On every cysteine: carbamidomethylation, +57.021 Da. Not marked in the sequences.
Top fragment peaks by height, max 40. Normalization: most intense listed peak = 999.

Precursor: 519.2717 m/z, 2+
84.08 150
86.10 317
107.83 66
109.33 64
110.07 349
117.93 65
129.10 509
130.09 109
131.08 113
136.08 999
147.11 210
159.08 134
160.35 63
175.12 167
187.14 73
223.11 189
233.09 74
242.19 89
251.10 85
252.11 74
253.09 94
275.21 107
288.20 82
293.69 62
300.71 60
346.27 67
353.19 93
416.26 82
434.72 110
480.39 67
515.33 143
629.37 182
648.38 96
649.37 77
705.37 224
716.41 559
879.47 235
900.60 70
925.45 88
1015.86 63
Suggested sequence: ASYSNVQLR
Assignment confidence: 99%
Chemical formula: C44H72N14O15 | Theoretical neutral mass: 1036.5302 Da | Error: -1.3 ppm | Bond coverage: 7 of 8 | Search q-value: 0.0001 | Measured neutral mass: 1036.529 Da
Explained peaks:
m/z 175.12: y_1
m/z 288.20: y_2
m/z 416.26: y_3
m/z 515.33: y_4
m/z 629.37: y_5
m/z 716.41: y_6
m/z 879.47: y_7
m/z 159.08: b_2
m/z 131.08: a_2
m/z 223.11: int SY-CO
m/z 233.09: int SY-H2O
m/z 251.10: int SY
m/z 86.10: immonium L/I
m/z 136.08: immonium Y

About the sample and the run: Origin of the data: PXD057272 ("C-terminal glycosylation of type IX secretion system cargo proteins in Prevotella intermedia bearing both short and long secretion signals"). The specimen is from Prevotella intermedia ATCC 25611 = DSM 20706. Recorded for this sample: strain: ATCC 25611; medium: brain-heart infusion and tryptic soy broth with hemin, vitamin K and cysteine; time: 24 h growth. Proteolytic enzyme: trypsin. The mass spectrometer was Orbitrap Fusion Lumos.